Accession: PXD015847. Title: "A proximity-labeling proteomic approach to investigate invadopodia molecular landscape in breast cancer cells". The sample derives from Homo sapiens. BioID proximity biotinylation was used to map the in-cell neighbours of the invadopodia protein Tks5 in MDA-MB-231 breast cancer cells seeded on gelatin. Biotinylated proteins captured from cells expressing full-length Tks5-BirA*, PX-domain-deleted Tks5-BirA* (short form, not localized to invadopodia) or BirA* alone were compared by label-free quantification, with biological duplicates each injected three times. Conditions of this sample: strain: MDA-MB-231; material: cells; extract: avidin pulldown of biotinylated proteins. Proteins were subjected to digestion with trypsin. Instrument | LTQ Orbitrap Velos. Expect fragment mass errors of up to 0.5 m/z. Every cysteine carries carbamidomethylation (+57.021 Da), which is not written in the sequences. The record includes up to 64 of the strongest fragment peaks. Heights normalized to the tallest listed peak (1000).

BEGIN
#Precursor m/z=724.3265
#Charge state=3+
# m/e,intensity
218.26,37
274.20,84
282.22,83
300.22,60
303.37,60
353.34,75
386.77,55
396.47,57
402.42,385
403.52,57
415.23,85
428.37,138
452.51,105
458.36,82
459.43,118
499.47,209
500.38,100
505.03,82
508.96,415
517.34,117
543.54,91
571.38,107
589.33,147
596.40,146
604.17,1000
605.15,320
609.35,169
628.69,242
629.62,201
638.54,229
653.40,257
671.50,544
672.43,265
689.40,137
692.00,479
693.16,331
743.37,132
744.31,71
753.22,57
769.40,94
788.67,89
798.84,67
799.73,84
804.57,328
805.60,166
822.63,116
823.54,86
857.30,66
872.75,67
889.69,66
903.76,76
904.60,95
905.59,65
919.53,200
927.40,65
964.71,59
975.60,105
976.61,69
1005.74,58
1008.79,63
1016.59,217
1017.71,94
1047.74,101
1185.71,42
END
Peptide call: ASGDKET(+79.97)PPAEGEGHEAPIAK (confidence 55%); alternatively something else (confidence 45%)
Matched peaks: {"y2": 218.26, "y4": 428.37, "y5": 499.47, "y6": 628.69, "y8": 822.63, "y10": 1008.79, "y10^2": 505.03, "y13^2": 653.40, "y16^2": 857.30, "b5": 459.43, "b7": 769.40, "y8-H2O": 804.57, "b6-NH3": 571.38, "b7-H3PO4": 671.50, "b10-H2O": 1016.59, "b10-H2O^2": 508.96, "a4": 303.37, "precursor-H3PO4^3": 692.00, "b7-H3PO4 iso1": 672.43, "y8-H2O iso1": 805.60, "b10-H2O iso1": 1017.71}